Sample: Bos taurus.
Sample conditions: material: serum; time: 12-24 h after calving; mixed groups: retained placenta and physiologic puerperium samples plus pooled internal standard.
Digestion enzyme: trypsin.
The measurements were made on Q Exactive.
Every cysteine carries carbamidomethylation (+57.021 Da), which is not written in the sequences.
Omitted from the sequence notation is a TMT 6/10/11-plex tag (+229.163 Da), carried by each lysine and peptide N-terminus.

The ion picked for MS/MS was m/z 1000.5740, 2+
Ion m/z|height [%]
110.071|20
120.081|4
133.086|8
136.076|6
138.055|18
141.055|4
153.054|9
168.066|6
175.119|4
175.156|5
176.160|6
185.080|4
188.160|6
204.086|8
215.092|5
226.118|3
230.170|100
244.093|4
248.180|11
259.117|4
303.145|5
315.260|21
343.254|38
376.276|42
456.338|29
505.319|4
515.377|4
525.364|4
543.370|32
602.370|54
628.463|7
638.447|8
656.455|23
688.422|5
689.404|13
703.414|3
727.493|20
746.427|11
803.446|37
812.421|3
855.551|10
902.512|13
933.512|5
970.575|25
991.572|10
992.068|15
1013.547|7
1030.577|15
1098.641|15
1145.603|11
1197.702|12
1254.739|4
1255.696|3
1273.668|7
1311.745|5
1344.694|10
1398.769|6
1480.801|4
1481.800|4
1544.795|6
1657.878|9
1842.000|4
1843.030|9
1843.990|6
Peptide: ILSLAQDQVGGSPEK (confidence 0.99)
PTMs: only the fixed ones
Monoisotopic mass: 1999.1356 Da
Mass error: -1.1 ppm
Backbone bonds with an ion: 14 of 14
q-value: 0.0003
Source protein: Complement component 4A (C4A, A0AAA9S3H4)
Protein positions: 1084-1098
Organism: Bos taurus
Observed mass: 1999.133 Da
Peak labels: 230.170 intact tag, 244.093 internal-QD, 315.260 a1, 343.254 b1, 376.276 y1, 456.338 b2, 505.319 y2, 515.377 a3, 525.364 b3-H2O, 543.370 b3, 602.370 y3, 628.463 a4, 638.447 b4-H2O, 656.455 b4, 689.404 y4, 727.493 b5, 746.427 y5, 803.446 y6, 855.551 b6, 902.512 y7, 970.575 b7, 991.572 prec-H2O^2+, 992.068 prec-NH3^2+, 1013.547 y8-NH3, 1030.577 y8, 1098.641 b8, 1145.603 y9, 1197.702 b9, 1254.739 b10, 1273.668 y10, 1311.745 b11, 1344.694 y11, 1398.769 b12, 1544.795 y13, 1657.878 y14